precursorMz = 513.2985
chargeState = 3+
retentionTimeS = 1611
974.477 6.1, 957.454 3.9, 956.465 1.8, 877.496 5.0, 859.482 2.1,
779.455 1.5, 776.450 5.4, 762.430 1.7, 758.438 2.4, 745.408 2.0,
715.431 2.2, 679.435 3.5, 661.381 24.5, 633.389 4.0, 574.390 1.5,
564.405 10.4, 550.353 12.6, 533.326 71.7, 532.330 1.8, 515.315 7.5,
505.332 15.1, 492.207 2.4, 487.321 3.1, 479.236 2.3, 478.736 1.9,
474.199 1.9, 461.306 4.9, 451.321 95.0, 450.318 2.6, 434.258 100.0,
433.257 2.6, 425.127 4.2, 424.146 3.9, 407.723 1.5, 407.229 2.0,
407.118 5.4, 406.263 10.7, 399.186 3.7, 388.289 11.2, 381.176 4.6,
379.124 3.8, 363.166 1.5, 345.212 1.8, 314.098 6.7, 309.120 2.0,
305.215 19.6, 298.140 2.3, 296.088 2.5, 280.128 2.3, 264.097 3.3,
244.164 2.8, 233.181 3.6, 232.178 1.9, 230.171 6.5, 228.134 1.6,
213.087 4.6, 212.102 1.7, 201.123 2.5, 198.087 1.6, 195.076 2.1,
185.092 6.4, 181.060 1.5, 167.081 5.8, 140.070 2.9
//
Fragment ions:
- internal VQ, 228.134
- internal TN[-17.0265]D-H2O, 296.088
- tag ion, 305.215
- internal TN[-17.0265]D, 314.098
- a_1, 406.263
- b_1, 434.258
- y_1, 451.321
- a_2, 505.332
- b_2-H2O, 515.315
- b_2, 533.326
- y_2, 564.405
- a_3, 633.389
- b_3, 661.381
- y_3, 679.435
- b_4-NH3, 745.408
- y_4-H2O, 758.438
- b_4, 762.430
- y_4, 776.450
- y_5-H2O, 859.482
- y_5, 877.496
- b_6-H2O, 956.465
- b_6-NH3, 957.454
- b_6, 974.477
Suggested sequence: [+304.2071]-EVQTN[-17.0265]DLK[+304.2071]
Match confidence: 90%
Molecular formula: C55[13C]14H114N12[15N]4O22 | Share of listed intensity explained: 74% | Cleavages seen: 7 of 7 | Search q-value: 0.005 | Neutral mass: 1536.874 Da

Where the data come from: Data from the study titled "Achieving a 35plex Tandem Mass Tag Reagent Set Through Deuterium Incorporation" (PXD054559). The sample comes from Homo sapiens. Sample details: material: cells. Enzyme used for proteolysis: trypsin. Ion dissociation was performed by HCD.